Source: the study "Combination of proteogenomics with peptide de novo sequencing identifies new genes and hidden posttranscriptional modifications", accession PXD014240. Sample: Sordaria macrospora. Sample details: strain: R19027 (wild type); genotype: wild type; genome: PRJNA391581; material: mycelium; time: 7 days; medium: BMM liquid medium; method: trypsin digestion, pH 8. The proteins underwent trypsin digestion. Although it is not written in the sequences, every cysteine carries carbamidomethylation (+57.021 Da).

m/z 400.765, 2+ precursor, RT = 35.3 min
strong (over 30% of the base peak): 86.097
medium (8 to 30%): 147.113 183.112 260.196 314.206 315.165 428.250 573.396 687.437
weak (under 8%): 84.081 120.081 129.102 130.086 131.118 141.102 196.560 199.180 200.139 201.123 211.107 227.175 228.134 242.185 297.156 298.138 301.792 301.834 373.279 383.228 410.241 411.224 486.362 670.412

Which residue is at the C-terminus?
Lysine, K.

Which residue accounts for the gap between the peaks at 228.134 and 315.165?
Gap 87.031: serine (S), residue mass 87.032.

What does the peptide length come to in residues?
Number of residues: 7.

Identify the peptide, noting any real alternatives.
LNSLLIK
Est. probability: 0.99

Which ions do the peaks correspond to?
84.08 [Imm-K-NH3]; 86.10 [Imm-L/I]; 129.10 [y(1)-H2O]; 130.09 [y(1)-NH3]; 147.11 [y(1)]; 183.11 [int. SL-H2O]; 199.18 [int. LL-CO]; 200.14 [a(2)]; 201.12 [int. SL]; 211.11 [b(2)-NH3]; 227.18 [int. LL]; 228.13 [b(2)]; 242.19 [y(2)-H2O]; 260.20 [y(2)]; 297.16 [b(3)-H2O]; 298.14 [b(3)-NH3]; 314.21 [int. SLL]; 315.17 [b(3)]; 373.28 [y(3)]; 410.24 [b(4)-H2O]; 411.22 [b(4)-NH3]; 428.25 [b(4)]; 486.36 [y(4)]; 573.40 [y(5)]; 670.41 [y(6)-NH3]; 687.44 [y(6)]

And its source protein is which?
Methyltransferase (SMACR_12778, A0A8S8ZUW1), residues 226 to 232.

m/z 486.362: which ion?
Peak m/z 486.362 -> y(4): the last 4 residues (LLIK), charge 1+.

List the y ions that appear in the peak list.
y1, y2, y3, y4, y5 and y6.

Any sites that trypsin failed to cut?
No.